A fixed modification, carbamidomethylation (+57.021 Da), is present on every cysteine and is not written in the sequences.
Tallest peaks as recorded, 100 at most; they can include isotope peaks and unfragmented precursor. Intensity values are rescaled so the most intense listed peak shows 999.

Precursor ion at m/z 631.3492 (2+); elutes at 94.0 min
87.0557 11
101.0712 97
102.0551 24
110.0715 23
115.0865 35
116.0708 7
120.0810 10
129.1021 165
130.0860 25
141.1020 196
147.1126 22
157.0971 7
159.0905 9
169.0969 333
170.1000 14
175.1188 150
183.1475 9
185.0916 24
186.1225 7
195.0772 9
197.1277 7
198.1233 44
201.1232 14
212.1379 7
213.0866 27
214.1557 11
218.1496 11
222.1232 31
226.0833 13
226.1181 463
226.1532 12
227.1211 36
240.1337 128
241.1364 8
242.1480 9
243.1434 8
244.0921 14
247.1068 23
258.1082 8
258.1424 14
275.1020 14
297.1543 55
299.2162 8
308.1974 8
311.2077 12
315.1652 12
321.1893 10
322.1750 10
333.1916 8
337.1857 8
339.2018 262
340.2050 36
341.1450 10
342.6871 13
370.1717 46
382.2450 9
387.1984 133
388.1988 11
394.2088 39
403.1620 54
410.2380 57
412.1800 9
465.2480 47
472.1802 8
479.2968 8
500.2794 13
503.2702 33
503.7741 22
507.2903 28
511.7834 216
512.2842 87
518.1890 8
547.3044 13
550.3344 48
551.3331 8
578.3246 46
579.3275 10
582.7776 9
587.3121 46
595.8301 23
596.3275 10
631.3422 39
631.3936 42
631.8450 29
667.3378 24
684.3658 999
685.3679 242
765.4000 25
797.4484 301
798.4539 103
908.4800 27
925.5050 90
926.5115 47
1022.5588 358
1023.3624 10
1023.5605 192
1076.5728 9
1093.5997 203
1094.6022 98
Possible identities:
1) APAPQLPSIPDR	99%
Modified residues: none | Elemental formula: C56H92N16O17 | Calculated mass: 1260.6826 Da | Error: +1.0 ppm | Cleavages seen: 10 of 11 | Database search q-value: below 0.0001 | Measured neutral mass: 1260.684 Da | Residues the ladder does not order: P10-D11
Matched peaks: y6 at 684.3658, internal PQ at 226.1181, y9 at 1022.5588, b2 at 169.0969, y7 at 797.4484, internal PQL at 339.2018, y6 isotope at 685.3679, y9^2 at 511.7834, y10 at 1093.5997, a2 at 141.1020, y9 isotope at 1023.5605, y1 at 175.1188, y3 at 387.1984, b3 at 240.1337, y7 isotope at 798.4539, y10 isotope at 1094.6022, immonium Q at 101.0712, y8 at 925.5050, y9^2 isotope at 512.2842, internal APQL at 410.2380, internal APQ at 297.1543, a6 at 550.3344, y8 isotope at 926.5115, b5 at 465.2480, y3-NH3 at 370.1717, y5 at 587.3121, b6 at 578.3246, internal PQ-CO at 198.1233, internal PAPQ at 394.2088, internal PQ isotope at 227.1211, internal PQL isotope at 340.2050, y9-NH3^2 at 503.2702, b3-H2O at 222.1232, internal PAPQL at 507.2903, y8-NH3 at 908.4800, internal PD at 213.0866, internal PS at 185.0916, y6-NH3 at 667.3378, y11^2 at 595.8301, y9-NH3^2 isotope at 503.7741, internal SI at 201.1232, b2 isotope at 170.1000, y10^2 at 547.3044, y4 at 500.2794, y6^2 at 342.6871, y3 isotope at 388.1988, internal QL-CO at 214.1557, b6 isotope at 579.3275, y11^2 isotope at 596.3275, y10-NH3 at 1076.5728, internal QL at 242.1480, b3 isotope at 241.1364, a6 isotope at 551.3331, b4 at 337.1857, a3 at 212.1379, internal PS-CO at 157.0971

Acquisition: Species listed for the study: Macaca mulatta and Rattus norvegicus. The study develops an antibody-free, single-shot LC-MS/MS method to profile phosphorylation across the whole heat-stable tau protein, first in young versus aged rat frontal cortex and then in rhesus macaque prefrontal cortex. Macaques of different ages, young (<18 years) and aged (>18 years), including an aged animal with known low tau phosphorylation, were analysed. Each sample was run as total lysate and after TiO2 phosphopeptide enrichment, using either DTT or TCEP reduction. The sample: material: dorsolateral prefrontal cortex; time: 28.6 years of age; age group: aged; extract: heat-stable fraction, total lysate (unenriched). Digestion was done with trypsin. The peptides were measured on Q Exactive.